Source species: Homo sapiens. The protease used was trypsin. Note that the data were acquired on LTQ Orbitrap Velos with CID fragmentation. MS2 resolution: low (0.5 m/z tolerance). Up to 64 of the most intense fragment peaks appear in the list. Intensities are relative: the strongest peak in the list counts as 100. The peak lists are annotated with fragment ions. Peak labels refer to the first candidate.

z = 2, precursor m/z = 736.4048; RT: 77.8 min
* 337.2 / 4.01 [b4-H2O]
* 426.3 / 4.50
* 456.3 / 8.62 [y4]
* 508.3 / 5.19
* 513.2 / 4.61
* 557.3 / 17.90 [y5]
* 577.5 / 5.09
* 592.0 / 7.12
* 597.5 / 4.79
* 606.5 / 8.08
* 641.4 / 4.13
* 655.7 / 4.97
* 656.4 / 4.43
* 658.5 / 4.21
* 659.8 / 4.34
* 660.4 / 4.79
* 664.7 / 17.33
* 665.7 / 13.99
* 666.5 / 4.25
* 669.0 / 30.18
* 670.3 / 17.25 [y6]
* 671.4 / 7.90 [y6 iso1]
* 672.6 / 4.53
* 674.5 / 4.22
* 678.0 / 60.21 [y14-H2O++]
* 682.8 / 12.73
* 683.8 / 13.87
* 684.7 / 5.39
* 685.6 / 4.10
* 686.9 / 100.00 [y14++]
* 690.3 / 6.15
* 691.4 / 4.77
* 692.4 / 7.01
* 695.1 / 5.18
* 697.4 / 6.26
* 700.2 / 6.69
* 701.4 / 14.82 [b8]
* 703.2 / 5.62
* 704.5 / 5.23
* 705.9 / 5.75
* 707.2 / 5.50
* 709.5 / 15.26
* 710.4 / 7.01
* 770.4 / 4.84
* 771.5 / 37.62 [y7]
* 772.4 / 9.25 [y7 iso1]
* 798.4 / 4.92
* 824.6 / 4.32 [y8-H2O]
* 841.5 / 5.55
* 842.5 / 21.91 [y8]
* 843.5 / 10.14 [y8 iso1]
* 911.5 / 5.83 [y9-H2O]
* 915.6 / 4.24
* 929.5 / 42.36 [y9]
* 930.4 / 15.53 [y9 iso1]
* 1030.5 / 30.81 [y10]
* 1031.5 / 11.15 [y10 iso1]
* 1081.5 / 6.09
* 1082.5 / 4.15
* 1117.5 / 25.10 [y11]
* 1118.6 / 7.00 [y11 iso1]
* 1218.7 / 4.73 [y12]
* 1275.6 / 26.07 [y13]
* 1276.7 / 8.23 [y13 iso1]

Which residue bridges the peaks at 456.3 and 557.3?
A residue mass of 101.0, that of threonine (T), matches the observed gap of 101.0.

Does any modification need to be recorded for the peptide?
Affirmative: a heavy SILAC label on R15.

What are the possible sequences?
VPGTSTSATLTGLTR[+10.0083], probability 0.99

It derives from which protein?
Fibronectin (FN1, P02751), residues 2241 to 2255.

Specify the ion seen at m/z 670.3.
The ion y6 gives the peak at m/z 670.3; it corresponds to the last 6 residues (LTGLTR), charge 1+.

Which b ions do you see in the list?
b8.